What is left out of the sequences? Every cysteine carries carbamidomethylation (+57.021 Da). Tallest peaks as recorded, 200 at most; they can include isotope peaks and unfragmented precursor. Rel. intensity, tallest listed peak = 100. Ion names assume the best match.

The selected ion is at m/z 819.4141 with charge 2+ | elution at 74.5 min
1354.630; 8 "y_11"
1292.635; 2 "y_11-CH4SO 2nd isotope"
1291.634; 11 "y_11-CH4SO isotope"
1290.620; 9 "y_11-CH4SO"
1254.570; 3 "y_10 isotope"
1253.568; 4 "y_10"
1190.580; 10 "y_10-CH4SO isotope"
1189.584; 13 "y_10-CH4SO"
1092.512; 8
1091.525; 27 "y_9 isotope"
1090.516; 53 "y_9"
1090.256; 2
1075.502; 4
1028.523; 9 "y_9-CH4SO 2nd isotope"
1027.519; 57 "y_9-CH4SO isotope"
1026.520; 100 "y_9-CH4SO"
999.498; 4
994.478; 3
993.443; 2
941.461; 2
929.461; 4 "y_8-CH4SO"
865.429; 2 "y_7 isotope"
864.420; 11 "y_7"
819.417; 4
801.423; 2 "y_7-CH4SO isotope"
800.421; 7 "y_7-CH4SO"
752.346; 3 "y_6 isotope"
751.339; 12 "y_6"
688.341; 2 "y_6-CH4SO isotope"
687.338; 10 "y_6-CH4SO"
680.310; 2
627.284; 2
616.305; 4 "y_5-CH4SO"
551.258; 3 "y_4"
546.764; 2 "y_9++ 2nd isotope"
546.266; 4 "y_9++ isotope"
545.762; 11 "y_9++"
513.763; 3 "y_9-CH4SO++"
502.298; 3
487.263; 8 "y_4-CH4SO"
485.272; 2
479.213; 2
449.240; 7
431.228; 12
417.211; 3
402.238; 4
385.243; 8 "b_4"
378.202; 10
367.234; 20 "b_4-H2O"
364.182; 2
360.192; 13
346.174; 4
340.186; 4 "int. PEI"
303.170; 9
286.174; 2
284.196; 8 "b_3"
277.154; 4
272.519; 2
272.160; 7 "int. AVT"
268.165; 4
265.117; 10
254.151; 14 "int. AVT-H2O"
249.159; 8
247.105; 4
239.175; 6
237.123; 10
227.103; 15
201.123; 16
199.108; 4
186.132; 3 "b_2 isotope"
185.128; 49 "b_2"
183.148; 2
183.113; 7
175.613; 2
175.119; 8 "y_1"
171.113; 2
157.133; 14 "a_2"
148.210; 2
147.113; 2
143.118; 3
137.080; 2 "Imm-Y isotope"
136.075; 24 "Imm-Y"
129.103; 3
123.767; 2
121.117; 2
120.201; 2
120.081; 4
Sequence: LAVTYPEIAEM[+15.9949]QTR
Certainty: 99%
Other contenders: none close
Modifications: oxidation on M11
Molecular formula: C71H116N18O24S
Theoretical neutral mass: 1636.8131 Da
Mass error: +0.4 ppm
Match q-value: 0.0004
Neutral mass: 1636.814 Da

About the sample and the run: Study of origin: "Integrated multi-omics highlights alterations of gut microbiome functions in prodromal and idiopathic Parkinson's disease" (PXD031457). Sample conditions: organism: human gut metagenome; material: feces. The proteins underwent trypsin digestion. Source instrument: Q Exactive HF.